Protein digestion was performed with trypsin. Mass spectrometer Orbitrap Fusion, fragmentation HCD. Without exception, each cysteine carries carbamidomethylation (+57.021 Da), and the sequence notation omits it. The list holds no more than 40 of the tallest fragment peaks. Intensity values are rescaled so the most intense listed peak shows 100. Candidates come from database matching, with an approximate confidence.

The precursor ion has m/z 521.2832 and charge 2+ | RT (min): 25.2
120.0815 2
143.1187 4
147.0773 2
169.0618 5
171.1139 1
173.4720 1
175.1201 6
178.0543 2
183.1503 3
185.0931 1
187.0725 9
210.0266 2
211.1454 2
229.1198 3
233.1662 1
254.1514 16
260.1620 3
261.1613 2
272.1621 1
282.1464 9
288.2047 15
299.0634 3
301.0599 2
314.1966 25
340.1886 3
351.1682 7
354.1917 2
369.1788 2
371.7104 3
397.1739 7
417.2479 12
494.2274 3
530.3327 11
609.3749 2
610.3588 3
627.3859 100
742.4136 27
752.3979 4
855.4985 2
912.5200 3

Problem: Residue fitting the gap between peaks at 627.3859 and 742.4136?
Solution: Here the gap is 115.0277, a match for aspartate (D) with its residue mass of 115.0269.

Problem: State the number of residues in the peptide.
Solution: It has 9 residues.

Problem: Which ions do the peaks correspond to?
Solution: 175.1201 (y1); 288.2047 (y2); 417.2479 (y3); 530.3327 (y4); 627.3859 (y5); 314.1966 (y5^2+); 742.4136 (y6); 371.7104 (y6^2+); 855.4985 (y7); 912.5200 (y8); 187.0725 (b2); 609.3749 (y5-H2O); 610.3588 (y5-NH3); 169.0618 (b2-H2O); 282.1464 (b3-H2O); 397.1739 (b4-H2O); 494.2274 (b5-H2O); 272.1621 (a3); 143.1187 (int. GI-CO); 171.1139 (int. GI); 183.1503 (int. PL-CO); 211.1454 (int. PL); 229.1198 (int. ID); 340.1886 (int. PLE)

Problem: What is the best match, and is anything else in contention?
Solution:
#1 EGIDPLELR 99%

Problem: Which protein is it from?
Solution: DUF3326 domain-containing protein (KsCSTR_15680, Q1Q1N7, Kuenenia stuttgartiensis), residues 331 to 339.

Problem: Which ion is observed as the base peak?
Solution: Ion y5 is the peak at m/z 627.3859: the last 5 residues (PLELR), charge 1+.

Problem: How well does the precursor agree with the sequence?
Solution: Calculated m/z 521.2824 implies an error of +1.6 ppm.